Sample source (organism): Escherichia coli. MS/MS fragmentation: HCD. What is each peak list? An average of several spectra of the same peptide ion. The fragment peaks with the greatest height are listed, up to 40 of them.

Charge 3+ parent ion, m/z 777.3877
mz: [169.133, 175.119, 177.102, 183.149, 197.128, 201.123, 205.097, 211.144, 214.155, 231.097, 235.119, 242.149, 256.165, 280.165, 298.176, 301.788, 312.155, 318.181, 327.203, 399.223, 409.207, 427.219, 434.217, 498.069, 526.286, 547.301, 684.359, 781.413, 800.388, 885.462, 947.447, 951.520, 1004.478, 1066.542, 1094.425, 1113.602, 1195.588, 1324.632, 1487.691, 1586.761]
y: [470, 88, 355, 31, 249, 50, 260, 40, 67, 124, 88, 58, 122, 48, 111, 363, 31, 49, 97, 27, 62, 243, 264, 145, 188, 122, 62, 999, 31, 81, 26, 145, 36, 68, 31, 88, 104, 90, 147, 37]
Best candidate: GFIPVTEVYEEDGIPHIGMAR
Certainty: 0.99
Other contenders: none close
PTMs: none; Chemical formula: C105H160N26O32S; Monoisotopic mass: 2329.1413 Da; Protein match: Protein ElaA (elaA, P0AEH3); Species: Escherichia coli; Order taken from the database: G1-F2, P4-E7, G13-I14, G18-A20
Peak labels: 169.133 -> internal-PV-CO, 175.119 -> y1, 177.102 -> a2, 183.149 -> internal-IP-CO, 197.128 -> internal-PV, 201.123 -> internal-VT, 205.097 -> b2, 211.144 -> internal-IP, 231.097 -> internal-TE, 235.119 -> internal-PH, 280.165 -> internal-PVT-H2O, 298.176 -> internal-PVT, 318.181 -> b3, 427.219 -> internal-PVTE, 434.217 -> y4, 526.286 -> internal-PVTEV, 547.301 -> y5, 684.359 -> y6, 781.413 -> y7, 951.520 -> y9, 1066.542 -> y10, 1195.588 -> y11, 1324.632 -> y12, 1487.691 -> y13, 1586.761 -> y14